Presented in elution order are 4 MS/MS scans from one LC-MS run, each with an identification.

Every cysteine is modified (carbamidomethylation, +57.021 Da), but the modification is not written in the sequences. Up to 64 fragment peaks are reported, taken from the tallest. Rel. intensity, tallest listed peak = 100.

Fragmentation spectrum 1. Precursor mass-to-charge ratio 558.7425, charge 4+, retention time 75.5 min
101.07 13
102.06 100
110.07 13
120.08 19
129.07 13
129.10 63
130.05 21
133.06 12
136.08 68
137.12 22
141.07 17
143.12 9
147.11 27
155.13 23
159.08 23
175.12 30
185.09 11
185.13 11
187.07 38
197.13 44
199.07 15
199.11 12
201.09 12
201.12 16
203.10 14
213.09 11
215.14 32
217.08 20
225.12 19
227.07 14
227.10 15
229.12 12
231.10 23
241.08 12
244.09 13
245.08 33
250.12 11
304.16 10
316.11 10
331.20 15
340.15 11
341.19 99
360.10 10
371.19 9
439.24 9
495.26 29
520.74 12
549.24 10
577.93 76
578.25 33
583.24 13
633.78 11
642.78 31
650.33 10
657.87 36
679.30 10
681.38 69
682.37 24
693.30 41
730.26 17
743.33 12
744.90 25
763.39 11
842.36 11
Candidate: ELDQDM(+15.99)VTEDEDDPGSHKR 90%
Elemental formula: C88H138N26O40S
Intensity explained: 35%
Bonds covered: 6 of 18
Residues whose order the peaks leave open: E1-V7, E11-D13, P14-K18
Explained peaks:
y1 175.12
y6 681.38
y6++ 341.19
y9++ 520.74
y10++ 578.25
y11++ 642.78
y12++ 693.30
y11-H2O++ 633.78
b2-H2O 225.12
b3-H2O 340.15
b5-H2O 583.24
a1 102.06
a2 215.14
internal DED 360.10
immonium Q 101.07
immonium H 110.07

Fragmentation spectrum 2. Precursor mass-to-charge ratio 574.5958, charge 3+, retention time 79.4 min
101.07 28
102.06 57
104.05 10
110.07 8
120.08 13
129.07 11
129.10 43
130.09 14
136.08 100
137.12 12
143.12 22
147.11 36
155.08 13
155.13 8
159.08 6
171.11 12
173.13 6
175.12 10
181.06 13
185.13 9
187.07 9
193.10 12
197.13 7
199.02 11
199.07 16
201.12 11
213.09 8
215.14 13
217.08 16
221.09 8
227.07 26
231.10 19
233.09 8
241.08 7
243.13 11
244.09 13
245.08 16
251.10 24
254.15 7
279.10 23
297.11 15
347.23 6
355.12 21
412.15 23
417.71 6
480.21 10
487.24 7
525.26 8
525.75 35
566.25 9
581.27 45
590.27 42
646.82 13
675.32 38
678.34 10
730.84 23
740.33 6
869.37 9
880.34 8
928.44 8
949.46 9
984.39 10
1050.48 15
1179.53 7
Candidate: EDQGIETDDEKDSLK 99%
Elemental formula: C69H112N18O33
Intensity explained: 59%
Bonds covered: 9 of 14
Residues whose order the peaks leave open: E1-D2, D9-D12, S13-L14
Explained peaks:
y1 147.11
y3 347.23
y7++ 417.71
y8 949.46
y9 1050.48
y9++ 525.75
y10 1179.53
y10++ 590.27
y11++ 646.82
y12++ 675.32
b2 245.08
y1-H2O 129.10
y1-NH3 130.09
y10-H2O++ 581.27
y13-NH3++ 730.84
b2-H2O 227.07
b3-H2O 355.12
b4-H2O 412.15
a1 102.06
a2 217.08
internal GI-CO 143.12
internal GI 171.11
internal SL-CO 173.13
internal SL 201.12
internal ET-H2O 213.09
internal IE-CO 215.14
internal ET 231.10
internal IE 243.13
internal DQ 244.09
immonium Q 101.07

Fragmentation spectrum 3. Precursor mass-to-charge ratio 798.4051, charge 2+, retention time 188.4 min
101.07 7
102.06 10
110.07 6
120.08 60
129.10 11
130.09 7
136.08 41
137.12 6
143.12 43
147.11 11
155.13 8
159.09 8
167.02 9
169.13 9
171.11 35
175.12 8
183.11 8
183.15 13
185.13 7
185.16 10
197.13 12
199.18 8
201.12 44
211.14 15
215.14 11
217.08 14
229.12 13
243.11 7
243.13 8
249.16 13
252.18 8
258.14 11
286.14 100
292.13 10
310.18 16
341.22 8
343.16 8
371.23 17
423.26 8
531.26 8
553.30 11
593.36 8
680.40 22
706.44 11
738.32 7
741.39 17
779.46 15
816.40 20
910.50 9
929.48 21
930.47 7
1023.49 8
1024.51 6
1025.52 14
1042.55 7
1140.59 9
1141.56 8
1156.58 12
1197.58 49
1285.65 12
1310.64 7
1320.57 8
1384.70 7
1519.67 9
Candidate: GIDIGDDMVSGLIYK 99%
Elemental formula: C70H114N16O24S
Intensity explained: 48%
Bonds covered: 10 of 14
Residues whose order the peaks leave open: G1-I2, G5-D7, G11-L12
Explained peaks:
y1 147.11
y2 310.18
y3 423.26
y5 593.36
y6 680.40
y7 779.46
y8 910.50
y11 1197.58
b2 171.11
b3 286.14
y1-H2O 129.10
y1-NH3 130.09
a2 143.12
a3 258.14
internal ID-CO 201.12
internal ID 229.12
internal SGLI 371.23
immonium Y 136.08

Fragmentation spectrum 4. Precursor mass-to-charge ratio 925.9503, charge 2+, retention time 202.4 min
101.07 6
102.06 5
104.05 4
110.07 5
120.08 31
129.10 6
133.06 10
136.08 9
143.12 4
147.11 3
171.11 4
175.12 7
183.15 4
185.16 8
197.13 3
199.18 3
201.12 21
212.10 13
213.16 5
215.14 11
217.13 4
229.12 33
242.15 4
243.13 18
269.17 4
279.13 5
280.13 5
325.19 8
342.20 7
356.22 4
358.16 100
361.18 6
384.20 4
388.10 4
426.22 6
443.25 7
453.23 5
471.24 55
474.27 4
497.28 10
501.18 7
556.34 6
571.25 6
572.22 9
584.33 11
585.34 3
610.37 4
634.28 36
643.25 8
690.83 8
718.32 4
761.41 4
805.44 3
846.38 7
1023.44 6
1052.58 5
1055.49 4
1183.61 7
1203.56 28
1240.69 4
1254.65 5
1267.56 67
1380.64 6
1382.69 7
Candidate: DLELLPFGDM(+15.99)TEIGER 99%
Elemental formula: C80H127N19O29S
Intensity explained: 69%
Bonds covered: 8 of 15
Residues whose order the peaks leave open: D1-L2, P6-F7, G8-E12, G14-E15
Explained peaks:
y1 175.12
y3 361.18
y4 474.27
y9 1023.44
y11 1267.56
y11++ 634.28
y12 1380.64
y12++ 690.83
b2 229.12
b3 358.16
b4 471.24
b5 584.33
y11-CH4SO 1203.56
b4-H2O 453.23
a2 201.12
a4 443.25
a5 556.34
internal IG-CO 143.12
internal IG 171.11
internal LE-CO 215.14
internal LE 243.13
internal LEL 356.22
immonium E 102.06
immonium M 104.05
immonium F 120.08

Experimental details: The sample material stems from Homo sapiens. Experimental condition: material: breast tumour tissue (FFPE) spiked with super-SILAC mix. Protease used: trypsin. Fragmentation mode: HCD.